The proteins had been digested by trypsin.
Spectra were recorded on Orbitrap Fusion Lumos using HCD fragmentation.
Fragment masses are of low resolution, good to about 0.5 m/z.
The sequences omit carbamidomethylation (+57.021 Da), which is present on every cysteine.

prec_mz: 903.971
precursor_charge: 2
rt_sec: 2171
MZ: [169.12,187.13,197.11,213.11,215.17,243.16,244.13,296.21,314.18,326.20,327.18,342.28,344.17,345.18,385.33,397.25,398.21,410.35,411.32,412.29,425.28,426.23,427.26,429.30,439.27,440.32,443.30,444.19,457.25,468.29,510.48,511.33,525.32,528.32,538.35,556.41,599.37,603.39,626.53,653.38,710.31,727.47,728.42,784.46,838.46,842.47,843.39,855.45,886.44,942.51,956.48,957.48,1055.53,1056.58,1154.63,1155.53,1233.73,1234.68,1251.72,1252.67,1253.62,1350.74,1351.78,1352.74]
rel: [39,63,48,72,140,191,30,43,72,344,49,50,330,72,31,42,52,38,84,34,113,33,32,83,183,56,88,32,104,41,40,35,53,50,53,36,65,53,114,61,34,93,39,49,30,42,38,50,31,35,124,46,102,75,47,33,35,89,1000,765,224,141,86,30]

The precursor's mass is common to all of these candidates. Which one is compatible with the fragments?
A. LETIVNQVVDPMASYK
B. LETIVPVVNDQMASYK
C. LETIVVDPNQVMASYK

B, that is, LETIVPVVNDQMASYK.

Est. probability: 99%
Fragment matches: 215.17 a2 | 243.16 b2 | 326.20 b3-18 | 344.17 b3 | 397.25 y3 | 429.30 a4 | 439.27 b4-18 | 457.25 b4 | 468.29 y4 | 538.35 b5-18 | 556.41 b5 | 599.37 y5 | 626.53 y11^2 | 653.38 b6 | 710.31 y6-17 | 727.47 y6 | 728.42 y6+i | 842.47 y7 | 956.48 y8 | 957.48 y8+i | 1055.53 y9 | 1056.58 y9+i | 1154.63 y10 | 1155.53 y10+i | 1233.73 y11-18 | 1234.68 y11-17 | 1251.72 y11 | 1252.67 y11+i | 1350.74 y12 | 1351.78 y12+i